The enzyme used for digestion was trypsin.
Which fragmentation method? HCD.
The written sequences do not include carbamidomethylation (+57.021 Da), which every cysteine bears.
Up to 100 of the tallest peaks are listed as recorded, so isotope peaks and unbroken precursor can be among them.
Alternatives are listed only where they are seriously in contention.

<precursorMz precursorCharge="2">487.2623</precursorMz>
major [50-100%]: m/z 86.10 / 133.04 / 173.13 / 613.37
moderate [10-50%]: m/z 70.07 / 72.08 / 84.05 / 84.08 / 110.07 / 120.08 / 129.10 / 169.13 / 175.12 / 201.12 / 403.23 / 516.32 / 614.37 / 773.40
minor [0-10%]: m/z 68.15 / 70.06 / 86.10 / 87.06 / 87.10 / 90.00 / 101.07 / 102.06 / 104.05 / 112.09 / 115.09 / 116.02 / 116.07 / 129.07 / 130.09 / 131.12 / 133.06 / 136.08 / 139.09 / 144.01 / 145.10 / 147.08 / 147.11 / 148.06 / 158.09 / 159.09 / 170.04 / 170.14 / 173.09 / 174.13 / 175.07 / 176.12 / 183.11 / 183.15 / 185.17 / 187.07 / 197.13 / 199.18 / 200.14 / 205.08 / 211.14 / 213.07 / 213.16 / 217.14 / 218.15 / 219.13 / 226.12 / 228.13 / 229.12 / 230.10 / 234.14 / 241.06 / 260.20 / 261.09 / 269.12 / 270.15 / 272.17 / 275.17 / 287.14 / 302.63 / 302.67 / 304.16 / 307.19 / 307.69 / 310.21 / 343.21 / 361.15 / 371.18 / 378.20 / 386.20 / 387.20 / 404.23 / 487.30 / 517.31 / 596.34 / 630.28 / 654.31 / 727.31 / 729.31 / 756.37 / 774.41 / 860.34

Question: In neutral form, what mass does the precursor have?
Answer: Evaluating 2 × (m/z − 1.00728) gives 972.510 Da.

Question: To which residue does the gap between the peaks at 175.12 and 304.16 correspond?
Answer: Delta = 129.04; match: glutamate (E) (residue mass 129.04).

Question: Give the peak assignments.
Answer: 175.12 y1, 304.16 y2, 403.23 y3, 516.32 y4, 613.37 y5, 307.19 y5^2, 773.40 y6, 387.20 y6^2, 201.12 b2, 361.15 b3, 158.09 y1-NH3, 287.14 y2-NH3, 386.20 y3-NH3, 596.34 y5-NH3, 756.37 y6-NH3, 378.20 y6-H2O^2, 183.11 b2-H2O, 173.13 a2, 183.15 internal PI-CO, 185.17 internal IV-CO, 211.14 internal PI, 213.16 internal IV, 229.12 internal VE, 310.21 internal PIV, 371.18 internal LCP, 70.07 immonium P, 72.08 immonium V, 84.05 immonium E-H2O, 86.10 immonium L/I, 102.06 immonium E, 112.09 immonium R-NH3, 133.04 immonium C(cam), 87.10 immonium L/I isotope, 174.13 a2 isotope, 176.12 y1 isotope, 307.69 y5^2 isotope, 404.23 y3 isotope, 614.37 y5 isotope, 774.41 y6 isotope

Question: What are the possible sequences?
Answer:
#1 SLCPIVER, firm, 99%

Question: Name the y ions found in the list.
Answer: y1, y2, y3, y4, y5 and y6.

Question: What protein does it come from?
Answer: Ribosomal protein (EmuJ_000228600, A0A087W1T4), residues 54 to 61.

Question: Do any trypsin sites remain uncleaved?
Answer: The peptide contains none.